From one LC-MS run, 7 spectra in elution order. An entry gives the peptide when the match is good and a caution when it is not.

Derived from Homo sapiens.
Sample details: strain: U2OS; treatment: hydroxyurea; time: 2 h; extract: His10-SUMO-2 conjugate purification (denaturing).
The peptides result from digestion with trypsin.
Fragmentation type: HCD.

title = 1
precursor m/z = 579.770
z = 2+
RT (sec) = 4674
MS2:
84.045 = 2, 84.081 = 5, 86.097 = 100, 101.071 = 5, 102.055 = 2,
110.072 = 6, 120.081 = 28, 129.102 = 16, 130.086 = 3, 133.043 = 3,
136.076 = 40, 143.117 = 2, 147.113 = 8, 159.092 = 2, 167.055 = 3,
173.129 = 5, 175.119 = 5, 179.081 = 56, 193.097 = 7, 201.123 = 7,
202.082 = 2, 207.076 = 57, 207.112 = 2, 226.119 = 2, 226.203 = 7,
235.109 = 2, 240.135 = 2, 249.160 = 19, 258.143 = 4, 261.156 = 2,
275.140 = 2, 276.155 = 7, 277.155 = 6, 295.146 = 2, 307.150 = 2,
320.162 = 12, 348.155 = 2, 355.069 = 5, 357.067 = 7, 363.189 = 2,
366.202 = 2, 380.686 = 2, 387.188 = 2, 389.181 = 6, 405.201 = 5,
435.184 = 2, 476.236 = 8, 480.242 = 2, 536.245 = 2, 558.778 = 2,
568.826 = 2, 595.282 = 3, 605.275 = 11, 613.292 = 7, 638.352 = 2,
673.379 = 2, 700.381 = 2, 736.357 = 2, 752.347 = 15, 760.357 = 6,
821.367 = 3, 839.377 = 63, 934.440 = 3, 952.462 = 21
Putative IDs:
* (+43.01)-YLSFEAEEK (prob. 99%)
Calculated monoisotopic mass: 1157.5241 Da | Organism: Homo sapiens
Ion assignments:
m/z 147.113: y1 +K
m/z 276.155: y2 +E
m/z 405.201: y3 +E
m/z 476.236: y4 +A
m/z 605.275: y5 +E
m/z 752.347: y6 +F
m/z 839.377: y7 +S
m/z 952.462: y8 +L
m/z 207.076: b1 +(+43.01)-Y
m/z 320.162: b2 +L
m/z 129.102: y1-H2O
m/z 130.086: y1-NH3
m/z 258.143: y2-H2O
m/z 387.188: y3-H2O
m/z 821.367: y7-H2O
m/z 389.181: b3-H2O
m/z 536.245: b4-H2O
m/z 179.081: a1
m/z 173.129: int LS-CO
m/z 201.123: int LS
m/z 207.112: int SF-CO
m/z 235.109: int SF
m/z 348.155: int FEA
m/z 435.184: int SFEA
m/z 84.045: E-H2O immonium
m/z 84.081: K-NH3 immonium
m/z 86.097: L/I immonium
m/z 102.055: E immonium
m/z 120.081: F immonium
m/z 136.076: Y immonium

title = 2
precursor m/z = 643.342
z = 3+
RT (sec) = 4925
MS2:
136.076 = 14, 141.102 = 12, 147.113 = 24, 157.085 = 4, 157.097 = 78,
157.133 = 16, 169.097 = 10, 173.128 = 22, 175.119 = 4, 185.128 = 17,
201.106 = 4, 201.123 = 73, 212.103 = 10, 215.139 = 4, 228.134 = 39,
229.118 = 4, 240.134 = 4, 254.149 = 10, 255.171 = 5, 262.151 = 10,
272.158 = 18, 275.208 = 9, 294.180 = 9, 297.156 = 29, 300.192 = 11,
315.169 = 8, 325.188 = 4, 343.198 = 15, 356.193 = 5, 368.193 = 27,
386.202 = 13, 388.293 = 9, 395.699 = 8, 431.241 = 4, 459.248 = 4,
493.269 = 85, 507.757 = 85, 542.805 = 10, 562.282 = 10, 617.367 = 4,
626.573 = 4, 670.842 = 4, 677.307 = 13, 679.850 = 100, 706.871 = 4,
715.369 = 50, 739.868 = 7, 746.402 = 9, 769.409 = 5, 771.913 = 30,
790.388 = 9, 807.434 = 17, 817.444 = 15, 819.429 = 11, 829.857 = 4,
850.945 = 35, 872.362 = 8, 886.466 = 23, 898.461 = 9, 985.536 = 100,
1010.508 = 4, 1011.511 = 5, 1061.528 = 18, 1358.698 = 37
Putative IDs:
* (+43.01)-LASALAPSIYEHEDIKK (prob. 99%)
Calculated monoisotopic mass: 1927.0051 Da | Organism: Homo sapiens
Ion assignments:
m/z 147.113: y1 +K
m/z 275.208: y2 +K
m/z 388.293: y3 +I
m/z 898.461: y7
m/z 1061.528: y8 +Y
m/z 1358.698: y11 +PSI
m/z 679.850: y11²⁺
m/z 715.369: y12²⁺ +A
m/z 771.913: y13²⁺ +L
m/z 807.434: y14²⁺ +A
m/z 850.945: y15²⁺ +S
m/z 886.466: y16²⁺ +A
m/z 157.097: b1 +(+43.01)-L
m/z 228.134: b2 +A
m/z 315.169: b3 +S
m/z 386.202: b4 +A
m/z 670.842: y11-H2O²⁺
m/z 297.156: b3-H2O
m/z 368.193: b4-H2O
m/z 141.102: int AP-CO
m/z 157.133: int AL-CO
m/z 169.097: int AP
m/z 173.128: int SI-CO
m/z 185.128: int AL
m/z 201.123: int SI
m/z 229.118: int DI
m/z 343.198: int ASAL
m/z 136.076: Y immonium

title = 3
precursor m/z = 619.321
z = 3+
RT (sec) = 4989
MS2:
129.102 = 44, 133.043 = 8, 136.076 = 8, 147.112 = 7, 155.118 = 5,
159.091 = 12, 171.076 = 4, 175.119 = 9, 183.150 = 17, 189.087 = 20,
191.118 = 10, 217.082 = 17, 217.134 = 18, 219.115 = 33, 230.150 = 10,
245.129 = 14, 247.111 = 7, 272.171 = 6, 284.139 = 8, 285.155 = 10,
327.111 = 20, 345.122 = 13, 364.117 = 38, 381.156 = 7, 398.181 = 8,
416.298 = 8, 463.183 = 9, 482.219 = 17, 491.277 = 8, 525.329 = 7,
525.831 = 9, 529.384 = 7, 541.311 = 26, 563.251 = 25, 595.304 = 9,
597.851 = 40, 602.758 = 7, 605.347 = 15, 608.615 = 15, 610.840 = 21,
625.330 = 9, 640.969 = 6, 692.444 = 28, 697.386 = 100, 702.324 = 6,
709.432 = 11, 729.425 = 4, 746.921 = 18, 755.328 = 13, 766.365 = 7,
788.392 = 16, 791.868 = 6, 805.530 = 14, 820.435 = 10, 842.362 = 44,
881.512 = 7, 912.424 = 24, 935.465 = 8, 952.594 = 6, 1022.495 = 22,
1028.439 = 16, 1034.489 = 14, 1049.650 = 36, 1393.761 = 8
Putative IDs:
* SEM(+15.99)VPSC(+57.02)PFIYIIRK (prob. 99%)
Calculated monoisotopic mass: 1854.9372 Da | Organism: Homo sapiens
Ion assignments:
m/z 147.112: y1 +K
m/z 416.298: y3 +IR
m/z 529.384: y4 +I
m/z 692.444: y5 +Y
m/z 805.530: y6 +I
m/z 952.594: y7 +F
m/z 1049.650: y8 +P
m/z 525.329: y8²⁺
m/z 605.347: y9²⁺ +C(+57.02)
m/z 1393.761: y11 +PS
m/z 697.386: y11²⁺
m/z 746.921: y12²⁺ +V
m/z 820.435: y13²⁺ +M(+15.99)
m/z 217.082: b2 +SE
m/z 364.117: b3 +M(+15.99)
m/z 463.183: b4 +V
m/z 129.102: y1-H2O
m/z 189.087: a2
m/z 327.111: int PSC(+57.02)-H2O
m/z 345.122: int PSC(+57.02)
m/z 702.324: int PSC(+57.02)PFI
m/z 133.043: C(cam) immonium
m/z 136.076: Y immonium
m/z 525.831: y8²⁺ M+1

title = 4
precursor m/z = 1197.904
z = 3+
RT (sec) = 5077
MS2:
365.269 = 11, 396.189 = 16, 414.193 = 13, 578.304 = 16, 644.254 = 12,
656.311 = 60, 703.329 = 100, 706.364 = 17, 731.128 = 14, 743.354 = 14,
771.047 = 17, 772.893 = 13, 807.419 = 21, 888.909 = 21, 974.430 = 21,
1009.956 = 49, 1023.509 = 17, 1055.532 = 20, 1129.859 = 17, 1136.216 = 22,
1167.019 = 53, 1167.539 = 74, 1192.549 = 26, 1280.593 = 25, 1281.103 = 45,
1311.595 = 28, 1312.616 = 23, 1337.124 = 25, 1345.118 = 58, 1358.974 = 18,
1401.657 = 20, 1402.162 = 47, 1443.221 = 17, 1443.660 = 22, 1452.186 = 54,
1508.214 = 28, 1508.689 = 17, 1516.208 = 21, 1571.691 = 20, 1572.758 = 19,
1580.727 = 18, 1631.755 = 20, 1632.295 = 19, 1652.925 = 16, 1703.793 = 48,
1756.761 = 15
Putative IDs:
* SVGSTQQTLENISNIAGNGSFSSPSSSHLPSENEK isolated at M+1 (prob. 90%)
Calculated monoisotopic mass: 3589.6768 Da | Organism: Homo sapiens
Ion assignments:
m/z 703.329: y6
m/z 1311.595: y12
m/z 656.311: y12²⁺
m/z 743.354: y14²⁺ +SS
m/z 888.909: y17²⁺ +GSF
m/z 974.430: y19²⁺ +GN
m/z 1009.956: y20²⁺ +A
m/z 1167.019: y23²⁺ +SNI
m/z 1280.593: y25²⁺ +NI
m/z 1345.118: y26²⁺ +E
m/z 1401.657: y27²⁺ +L
m/z 1452.186: y28²⁺ +T
m/z 1516.208: y29²⁺ +Q
m/z 1572.758: b15
m/z 1443.660: y28-NH3²⁺
m/z 414.193: b5-H2O
m/z 1281.103: y25²⁺ M+1
m/z 1402.162: y27²⁺ M+1

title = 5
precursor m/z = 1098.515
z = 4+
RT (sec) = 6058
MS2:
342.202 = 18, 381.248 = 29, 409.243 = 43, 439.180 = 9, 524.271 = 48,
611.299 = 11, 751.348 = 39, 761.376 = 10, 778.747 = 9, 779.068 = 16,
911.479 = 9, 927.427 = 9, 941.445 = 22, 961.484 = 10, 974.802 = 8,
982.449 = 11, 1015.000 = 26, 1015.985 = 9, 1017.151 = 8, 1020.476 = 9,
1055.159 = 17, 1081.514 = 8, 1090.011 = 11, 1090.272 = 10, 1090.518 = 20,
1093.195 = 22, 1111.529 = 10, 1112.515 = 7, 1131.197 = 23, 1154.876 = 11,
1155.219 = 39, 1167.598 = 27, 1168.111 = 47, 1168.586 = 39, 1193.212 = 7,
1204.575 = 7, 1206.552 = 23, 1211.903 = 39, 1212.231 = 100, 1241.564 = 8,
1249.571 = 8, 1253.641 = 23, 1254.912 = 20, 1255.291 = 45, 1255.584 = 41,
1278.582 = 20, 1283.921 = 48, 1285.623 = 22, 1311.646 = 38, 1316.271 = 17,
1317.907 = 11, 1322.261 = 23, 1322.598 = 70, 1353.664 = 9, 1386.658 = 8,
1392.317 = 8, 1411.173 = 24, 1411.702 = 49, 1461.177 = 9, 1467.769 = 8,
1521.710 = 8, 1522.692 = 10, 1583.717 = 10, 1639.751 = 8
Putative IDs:
* QALLDSEGNADIDQVDNLQEGPSKPVHSSTNYDDAMQFLK isolated at M+1 (prob. 60%)
* QALLDSEGN(+0.98)ADIDQVDNLQEGPSKPVHSSTNYDDAMQFLK (prob. 5%)
* Q(+0.98)ALLDSEGNADIDQVDNLQEGPSKPVHSSTNYDDAMQFLK (prob. 5%)
* QALLDSEGNADIDQ(+0.98)VDNLQEGPSKPVHSSTNYDDAMQFLK (prob. 5%)
Ion assignments under the best match:
m/z 1111.529: y20²⁺
m/z 1411.173: y25²⁺
m/z 1055.159: y28³⁺ +DQV
m/z 1131.197: y30³⁺ +DI
m/z 1154.876: y31³⁺ +A
m/z 1211.903: y33³⁺ +GN
m/z 1254.912: y34³⁺ +E
m/z 1283.921: y35³⁺ +S
m/z 1322.261: y36³⁺ +D
m/z 1112.515: y9-H2O
m/z 409.243: b4-NH3
m/z 524.271: b5-NH3
m/z 611.299: b6-NH3
m/z 982.449: b10-NH3
m/z 342.202: int LLD
m/z 1155.219: y31³⁺ M+1
m/z 1212.231: y33³⁺ M+1
m/z 1322.598: y36³⁺ M+1

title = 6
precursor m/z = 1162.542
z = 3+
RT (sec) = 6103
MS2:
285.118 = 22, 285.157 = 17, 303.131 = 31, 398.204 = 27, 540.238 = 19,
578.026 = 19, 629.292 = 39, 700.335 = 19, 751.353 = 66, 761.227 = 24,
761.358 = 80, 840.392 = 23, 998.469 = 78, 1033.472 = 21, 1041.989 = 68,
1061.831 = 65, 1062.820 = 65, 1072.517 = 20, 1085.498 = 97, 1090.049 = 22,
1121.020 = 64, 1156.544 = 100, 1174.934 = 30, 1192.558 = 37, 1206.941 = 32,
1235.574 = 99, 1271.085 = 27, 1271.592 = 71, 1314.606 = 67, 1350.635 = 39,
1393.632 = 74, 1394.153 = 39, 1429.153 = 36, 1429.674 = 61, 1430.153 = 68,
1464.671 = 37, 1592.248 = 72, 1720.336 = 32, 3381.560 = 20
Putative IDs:
* (+43.01)-STAPSAAASASASAAASSPAGGGAEALELLEHC(+57.02)GVC(+57.02)R (prob. 90%)
Calculated monoisotopic mass: 3484.5947 Da | Organism: Homo sapiens
Ion assignments:
m/z 998.469: y19²⁺
m/z 1041.989: y20²⁺ +S
m/z 1085.498: y21²⁺ +S
m/z 1121.020: y22²⁺ +A
m/z 1156.544: y23²⁺ +A
m/z 1235.574: y25²⁺ +SA
m/z 1271.085: y26²⁺ +A
m/z 1314.606: y27²⁺ +S
m/z 1393.632: y29²⁺ +SA
m/z 1429.153: y30²⁺ +A
m/z 1464.671: y31²⁺ +A
m/z 1592.248: y34²⁺ +PSA
m/z 1061.831: y34³⁺
m/z 303.131: b3 +(+43.01)-STA
m/z 629.292: b7
m/z 700.335: b8 +A
m/z 1033.472: y20-NH3²⁺
m/z 285.118: b3-H2O
m/z 540.238: b6-H2O
m/z 840.392: b10-H2O
m/z 398.204: int PSAAA
m/z 1271.592: y26²⁺ M+1

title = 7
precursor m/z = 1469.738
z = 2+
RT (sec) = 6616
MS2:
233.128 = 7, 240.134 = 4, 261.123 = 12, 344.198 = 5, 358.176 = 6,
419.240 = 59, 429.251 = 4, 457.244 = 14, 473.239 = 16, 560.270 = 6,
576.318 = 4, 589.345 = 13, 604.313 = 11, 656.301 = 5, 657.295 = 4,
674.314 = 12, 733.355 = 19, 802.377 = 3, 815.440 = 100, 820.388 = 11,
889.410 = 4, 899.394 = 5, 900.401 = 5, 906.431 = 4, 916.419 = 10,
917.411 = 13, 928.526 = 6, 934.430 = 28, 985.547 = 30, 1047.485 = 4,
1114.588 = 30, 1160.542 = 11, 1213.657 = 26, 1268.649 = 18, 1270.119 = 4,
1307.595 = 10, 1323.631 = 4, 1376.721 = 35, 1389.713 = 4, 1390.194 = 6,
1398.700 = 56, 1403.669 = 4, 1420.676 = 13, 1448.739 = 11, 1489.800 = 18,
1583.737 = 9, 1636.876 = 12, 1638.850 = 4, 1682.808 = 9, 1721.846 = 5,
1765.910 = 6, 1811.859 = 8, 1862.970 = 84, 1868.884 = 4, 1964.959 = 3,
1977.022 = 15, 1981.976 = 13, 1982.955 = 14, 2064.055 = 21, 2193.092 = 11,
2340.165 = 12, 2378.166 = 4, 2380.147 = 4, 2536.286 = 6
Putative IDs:
* (+43.01)-VPYPVFESNPEFLYVEGLPEGIPFR (prob. 99%)
Calculated monoisotopic mass: 2937.4589 Da | Organism: Homo sapiens
Ion assignments:
m/z 419.240: y3 +PFR
m/z 589.345: y5 +GI
m/z 815.440: y7 +PE
m/z 928.526: y8 +L
m/z 985.547: y9 +G
m/z 1114.588: y10 +E
m/z 1213.657: y11 +V
m/z 1376.721: y12 +Y
m/z 1489.800: y13 +L
m/z 1636.876: y14 +F
m/z 1765.910: y15 +E
m/z 1862.970: y16 +P
m/z 1977.022: y17 +N
m/z 2064.055: y18 +S
m/z 2193.092: y19 +E
m/z 2340.165: y20 +F
m/z 2536.286: y22 +PV
m/z 1268.649: y22²⁺
m/z 1398.700: y24²⁺ +PY
m/z 240.134: b2 +(+43.01)-VP
m/z 1390.194: y24-NH3²⁺
m/z 233.128: int PY-CO
m/z 261.123: int PY
m/z 344.198: int PVF
m/z 358.176: int PYP
m/z 457.244: int PYPV
m/z 473.239: int PVFE
m/z 560.270: int PVFES
m/z 604.313: int PYPVF
m/z 674.314: int PVFESN
m/z 733.355: int PYPVFE